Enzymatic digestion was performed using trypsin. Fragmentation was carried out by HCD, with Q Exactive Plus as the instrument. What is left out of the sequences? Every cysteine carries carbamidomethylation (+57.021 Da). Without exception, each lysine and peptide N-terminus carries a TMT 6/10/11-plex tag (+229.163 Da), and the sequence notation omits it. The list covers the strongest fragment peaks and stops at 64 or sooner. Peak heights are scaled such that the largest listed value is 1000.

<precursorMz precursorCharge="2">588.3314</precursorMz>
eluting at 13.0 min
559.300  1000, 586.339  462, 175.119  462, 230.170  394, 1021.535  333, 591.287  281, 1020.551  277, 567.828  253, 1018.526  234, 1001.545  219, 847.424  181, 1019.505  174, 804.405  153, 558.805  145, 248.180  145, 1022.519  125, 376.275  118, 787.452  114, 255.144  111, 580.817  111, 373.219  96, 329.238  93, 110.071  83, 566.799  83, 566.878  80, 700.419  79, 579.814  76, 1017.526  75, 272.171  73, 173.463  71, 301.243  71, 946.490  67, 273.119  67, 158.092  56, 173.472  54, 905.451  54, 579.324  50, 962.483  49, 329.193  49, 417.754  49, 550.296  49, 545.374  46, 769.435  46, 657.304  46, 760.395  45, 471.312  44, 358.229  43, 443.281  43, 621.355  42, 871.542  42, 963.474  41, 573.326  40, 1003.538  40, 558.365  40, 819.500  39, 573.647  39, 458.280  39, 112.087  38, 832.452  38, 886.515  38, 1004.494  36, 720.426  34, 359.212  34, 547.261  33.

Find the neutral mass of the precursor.
The neutral mass is 1174.648 Da, from (m/z − 1.00728) × 2.

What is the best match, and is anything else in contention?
{"VSGNISVDR": 0.99}

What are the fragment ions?
112.09: immonium R-NH3, 158.09: y(1)-NH3, 175.12: y(1), 230.17: cleaved tag, 273.12: y(2)-NH3, 301.24: a(1), 329.24: b(1), 579.32: precursor-H2O++, 579.81: precursor-NH3++, 700.42: b(5), 760.40: y(7), 769.44: b(6)-H2O, 787.45: b(6), 847.42: y(8), 886.52: b(7), 1001.55: b(8)